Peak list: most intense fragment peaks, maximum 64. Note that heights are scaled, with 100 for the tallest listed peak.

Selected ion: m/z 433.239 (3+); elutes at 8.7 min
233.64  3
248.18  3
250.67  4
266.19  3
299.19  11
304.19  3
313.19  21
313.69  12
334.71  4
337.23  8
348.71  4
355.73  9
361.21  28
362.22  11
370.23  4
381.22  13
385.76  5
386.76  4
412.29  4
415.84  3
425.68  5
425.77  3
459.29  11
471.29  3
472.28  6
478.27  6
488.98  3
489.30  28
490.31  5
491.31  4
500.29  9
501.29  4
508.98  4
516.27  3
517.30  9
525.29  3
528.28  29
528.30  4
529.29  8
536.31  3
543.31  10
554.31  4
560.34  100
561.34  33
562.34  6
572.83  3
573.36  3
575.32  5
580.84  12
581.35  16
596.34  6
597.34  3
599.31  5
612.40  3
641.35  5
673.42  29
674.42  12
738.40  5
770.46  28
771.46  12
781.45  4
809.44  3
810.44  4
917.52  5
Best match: HKDFPIAKGER [0.99]
Calculated monoisotopic mass: 1296.6939 Da; Explained intensity: 68%; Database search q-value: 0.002; Neutral mass: 1296.695 Da; Order taken from the database: E10-R11
Peaks accounted for: 248.18: b2-H2O, 266.19: b2, 304.19: y2, 313.19: b5++, 337.23: y6++, 361.21: y3, 381.22: b3, 385.76: y7++, 459.29: y8++, 471.29: y4-H2O, 472.28: y4-NH3, 489.30: y4, 490.31: y4 M+1, 500.29: a4, 528.28: b4, 543.31: y5-NH3, 560.34: y5, 561.34: y5 M+1, 580.84: y10++, 673.42: y6, 674.42: y6 M+1, 738.40: b6, 770.46: y7, 771.46: y7 M+1, 809.44: b7, 917.52: y8

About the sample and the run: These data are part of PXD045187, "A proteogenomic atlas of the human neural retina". organism=Homo sapiens. The sample: material: neural retina; clinical group: healthy (no visual impairment). Enzyme: chymotrypsin. Mass spectrometer used: timsTOF Pro 2. Fragments were measured at unit resolution, so match them within 0.5 m/z.